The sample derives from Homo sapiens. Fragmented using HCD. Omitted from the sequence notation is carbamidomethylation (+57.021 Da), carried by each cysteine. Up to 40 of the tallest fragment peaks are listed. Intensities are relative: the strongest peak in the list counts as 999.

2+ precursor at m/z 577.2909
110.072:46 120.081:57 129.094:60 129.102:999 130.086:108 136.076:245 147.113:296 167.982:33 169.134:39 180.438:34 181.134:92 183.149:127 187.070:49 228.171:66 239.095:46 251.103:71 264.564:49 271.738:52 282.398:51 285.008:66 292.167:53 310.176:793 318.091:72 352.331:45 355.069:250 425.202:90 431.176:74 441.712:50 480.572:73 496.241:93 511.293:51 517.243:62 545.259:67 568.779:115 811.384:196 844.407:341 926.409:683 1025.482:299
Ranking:
1. KVDSDLADYK (0.99)
Elemental formula: C50H80N12O19
Bond coverage: 8 of 9
Organism: Homo sapiens
Precursor neutral mass: 1152.567 Da
Residues the ladder does not order: S4-D5
Fragment matches: 129.102: y1-H2O, 310.176: y2, 926.409: y8, 844.407: b8, 1025.482: y9, 147.113: y1, 136.076: imm(Y), 811.384: y7, 568.779: parent-NH3++, 130.086: y1-NH3, 496.241: y4, 425.202: y3, 431.176: internal DSDL, 318.091: internal DSD, 545.259: b5, 228.171: b2, 292.167: y2-H2O, 187.070: internal AD